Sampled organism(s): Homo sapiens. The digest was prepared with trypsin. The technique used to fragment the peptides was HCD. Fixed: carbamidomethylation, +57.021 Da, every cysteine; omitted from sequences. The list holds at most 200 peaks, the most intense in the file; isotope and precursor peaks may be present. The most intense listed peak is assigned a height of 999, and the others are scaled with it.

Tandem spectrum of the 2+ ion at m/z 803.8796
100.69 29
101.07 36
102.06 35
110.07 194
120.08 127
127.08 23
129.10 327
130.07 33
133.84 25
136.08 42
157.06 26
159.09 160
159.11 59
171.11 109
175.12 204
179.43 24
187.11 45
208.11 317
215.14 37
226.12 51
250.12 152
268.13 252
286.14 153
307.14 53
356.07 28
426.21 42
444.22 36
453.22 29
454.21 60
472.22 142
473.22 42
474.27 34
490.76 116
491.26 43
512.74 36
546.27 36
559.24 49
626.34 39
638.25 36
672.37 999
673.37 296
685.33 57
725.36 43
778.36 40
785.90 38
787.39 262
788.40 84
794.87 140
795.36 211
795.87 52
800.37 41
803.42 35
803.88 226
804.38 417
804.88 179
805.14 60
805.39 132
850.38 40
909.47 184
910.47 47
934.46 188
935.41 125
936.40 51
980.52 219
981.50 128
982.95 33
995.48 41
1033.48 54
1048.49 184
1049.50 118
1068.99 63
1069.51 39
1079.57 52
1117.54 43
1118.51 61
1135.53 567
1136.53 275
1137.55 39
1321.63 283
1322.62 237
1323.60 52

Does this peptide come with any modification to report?
Yes, this peptide carries acetylation on the N-terminus.

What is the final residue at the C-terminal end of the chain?
R (arginine).

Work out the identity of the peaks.
175.12 y1
474.27 y4
672.37 y6
787.39 y7
934.46 y8
1135.53 y10
1321.63 y11
725.36 y12++
286.14 b2
472.22 b3
559.24 b4
1118.51 y10-NH3
268.13 b2-H2O
454.21 b3-H2O
444.22 a3
794.87 prec-H2O++
795.36 prec-NH3++
803.88 prec++
171.11 internal-GL
102.06 imm E
120.08 imm F
159.09 imm W
473.22 b3 13C
673.37 y6 13C
788.40 y7 13C
795.87 prec-NH3++ 13C
804.38 prec++ 13C
804.88 prec++ 13C2
805.39 prec++ 13C3
1136.53 y10 13C

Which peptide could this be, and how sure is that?
[Acetyl]-DKWSNFDPTGLER
ID confidence: 0.99

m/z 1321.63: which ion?
The ion y11 accounts for m/z 1321.63: the last 11 residues (WSNFDPTGLER), charge 1+.

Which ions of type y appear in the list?
y1, y4, y6, y7, y8, y10, y11 and y12.

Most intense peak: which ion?
The identity of the m/z 672.37 peak is y6: the last 6 residues (PTGLER), charge 1+.